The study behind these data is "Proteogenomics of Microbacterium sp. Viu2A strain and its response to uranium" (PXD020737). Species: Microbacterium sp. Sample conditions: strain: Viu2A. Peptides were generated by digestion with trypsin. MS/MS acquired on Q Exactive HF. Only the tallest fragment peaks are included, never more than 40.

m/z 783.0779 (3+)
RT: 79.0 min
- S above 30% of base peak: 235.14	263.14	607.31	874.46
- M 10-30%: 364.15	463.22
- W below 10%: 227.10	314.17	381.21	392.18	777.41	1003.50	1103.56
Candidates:
1) VYEAIVKGENIQEPGIPESFK - 90%
Mods: none
Elemental formula: C107H167N25O34
Intensity explained: 100%
Bonds covered: 9 of 20
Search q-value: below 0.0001
Neutral mass: 2346.212 Da
Order not fixed by the main ion series: V1-Y2, I5-N10, I11-Q12, G15-I16, P17-E18, S19-K21
Peaks accounted for: 227.10 int. EP, 235.14 a2, 263.14 b2, 314.17 int. EAI, 364.15 int. YEA, 381.21 y3, 392.18 b3, 463.22 b4, 607.31 y5, 777.41 y7, 874.46 y8, 1003.50 y9, 1103.56 b10